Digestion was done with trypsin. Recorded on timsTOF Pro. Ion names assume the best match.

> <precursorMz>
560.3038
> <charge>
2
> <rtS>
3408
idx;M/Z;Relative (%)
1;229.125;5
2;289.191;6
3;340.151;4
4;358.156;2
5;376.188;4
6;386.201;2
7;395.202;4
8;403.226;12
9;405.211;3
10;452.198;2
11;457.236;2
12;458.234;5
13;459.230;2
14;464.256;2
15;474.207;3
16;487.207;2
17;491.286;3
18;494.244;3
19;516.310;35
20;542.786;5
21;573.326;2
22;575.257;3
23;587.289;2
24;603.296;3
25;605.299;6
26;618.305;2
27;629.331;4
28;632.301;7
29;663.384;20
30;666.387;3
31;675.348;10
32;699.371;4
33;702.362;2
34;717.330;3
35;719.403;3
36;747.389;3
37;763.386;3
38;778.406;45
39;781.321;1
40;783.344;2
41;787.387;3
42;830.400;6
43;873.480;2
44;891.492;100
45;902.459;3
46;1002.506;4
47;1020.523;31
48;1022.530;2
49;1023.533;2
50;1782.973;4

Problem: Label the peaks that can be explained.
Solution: 289.19 -> y3 +AAK; 403.23 -> y4 +N; 516.31 -> y5 +I; 663.38 -> y6 +F; 778.41 -> y7 +D; 891.49 -> y8 +I; 1020.52 -> y9 +E; 457.24 -> b4; 902.46 -> b8; 386.20 -> y4-NH3; 873.48 -> y8-H2O; 1002.51 -> y9-H2O; 699.37 -> b6-H2O; 376.19 -> int(IDF)

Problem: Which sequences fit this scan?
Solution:
  VEIDFINAAK (0.99)

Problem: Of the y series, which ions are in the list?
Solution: y3, y4, y5, y6, y7, y8 and y9.

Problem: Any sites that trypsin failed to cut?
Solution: No, none.

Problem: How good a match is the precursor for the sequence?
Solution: We calculate m/z 560.3059, so the error is -3.7 ppm.